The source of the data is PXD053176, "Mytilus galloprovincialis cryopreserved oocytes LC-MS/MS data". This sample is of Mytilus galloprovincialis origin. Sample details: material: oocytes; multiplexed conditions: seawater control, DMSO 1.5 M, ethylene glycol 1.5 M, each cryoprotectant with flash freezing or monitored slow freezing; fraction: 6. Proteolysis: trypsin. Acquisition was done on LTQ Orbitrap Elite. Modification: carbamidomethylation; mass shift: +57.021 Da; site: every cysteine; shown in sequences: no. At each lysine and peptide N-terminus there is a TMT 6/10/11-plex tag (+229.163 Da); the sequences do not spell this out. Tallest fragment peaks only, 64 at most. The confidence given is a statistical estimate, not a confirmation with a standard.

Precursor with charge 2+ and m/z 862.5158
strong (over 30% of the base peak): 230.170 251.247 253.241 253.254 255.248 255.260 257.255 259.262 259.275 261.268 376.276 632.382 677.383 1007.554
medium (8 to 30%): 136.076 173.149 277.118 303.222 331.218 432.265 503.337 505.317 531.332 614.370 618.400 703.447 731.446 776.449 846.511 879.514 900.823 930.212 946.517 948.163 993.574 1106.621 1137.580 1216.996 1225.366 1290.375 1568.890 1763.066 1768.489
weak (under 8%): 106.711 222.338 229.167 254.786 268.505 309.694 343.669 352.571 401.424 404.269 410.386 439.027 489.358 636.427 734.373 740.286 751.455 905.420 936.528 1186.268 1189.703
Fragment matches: cleaved tag (230.170) | a1+ (303.222) | b1+ (331.218) | y1+ (376.276) | a2+ (404.269) | b2+ (432.265) | a3+ (503.337) | y2+ (505.317) | b3+ (531.332) | b4-H2O+ (614.370) | y3+ (618.400) | b4+ (632.382) | b5+ (731.446) | y5+ (846.511) | y6+ (993.574) | b7+ (1007.554) | b8+ (1106.621)
Candidate: TTVTVFEVLEK
Chance of being right: 99%
PTMs: only the fixed ones
Chemical formula: C74[13C]8H136N14[15N]2O23
Mass error: -0.2 ppm
Matched intensity: 30%
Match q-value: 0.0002
Protein match: Phosphoribosylaminoimidazole carboxylase / phosphoribosylaminoimidazole-succinocarboxamide synthase (MGAL_10B064041, A0A8B6DDU4)
Protein positions: 170-180
Protein's organism: Mytilus galloprovincialis
Residues whose order the peaks leave open: none